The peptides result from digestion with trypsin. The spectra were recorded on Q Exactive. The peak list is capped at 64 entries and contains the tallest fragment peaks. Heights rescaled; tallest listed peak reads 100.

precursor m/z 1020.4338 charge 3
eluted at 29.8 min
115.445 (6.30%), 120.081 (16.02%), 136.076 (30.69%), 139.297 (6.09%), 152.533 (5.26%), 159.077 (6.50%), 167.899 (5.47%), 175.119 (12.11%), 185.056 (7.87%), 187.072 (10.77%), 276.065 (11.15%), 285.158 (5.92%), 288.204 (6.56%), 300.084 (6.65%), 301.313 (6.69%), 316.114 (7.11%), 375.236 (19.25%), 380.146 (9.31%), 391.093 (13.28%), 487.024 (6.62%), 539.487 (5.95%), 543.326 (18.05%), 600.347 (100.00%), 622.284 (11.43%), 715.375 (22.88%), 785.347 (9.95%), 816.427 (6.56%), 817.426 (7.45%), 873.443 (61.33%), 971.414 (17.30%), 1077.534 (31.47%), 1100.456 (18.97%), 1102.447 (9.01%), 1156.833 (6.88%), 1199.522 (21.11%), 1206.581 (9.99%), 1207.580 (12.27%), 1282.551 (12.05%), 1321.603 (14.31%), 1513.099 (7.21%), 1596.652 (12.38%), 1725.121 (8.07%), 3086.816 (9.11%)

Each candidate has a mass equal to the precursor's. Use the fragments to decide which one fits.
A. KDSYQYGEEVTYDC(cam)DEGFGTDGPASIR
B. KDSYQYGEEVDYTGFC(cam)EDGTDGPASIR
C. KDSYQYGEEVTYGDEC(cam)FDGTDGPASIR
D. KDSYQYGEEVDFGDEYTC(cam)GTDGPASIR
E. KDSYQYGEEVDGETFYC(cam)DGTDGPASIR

Best fit: A
b and y ions that find a matching peak: 17 for A, 13 for B, 14 for C, 13 for D and 13 for E.

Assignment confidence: very strong
Ion assignments: 600.35 [y6], 873.44 [y9], 1077.53 [y11], 136.08 [imm Y], 715.38 [y7], 1199.52 [b10], 375.24 [y3], 1100.46 [b9], 543.33 [y5], 971.41 [b8], 120.08 [imm F], 1321.60 [y13], 391.09 [int(DC(cam)D)], 1596.65 [y15], 1207.58 [y12 isotope], 175.12 [y1], 1282.55 [b11-18], 622.28 [b5], 276.07 [int(DC(cam))], 187.07 [int(GE)], 1206.58 [y12], 785.35 [b6], 380.15 [int(TYD)], 316.11 [int(GEE)], 816.43 [y8], 288.20 [y2], 159.08 [int(GT)]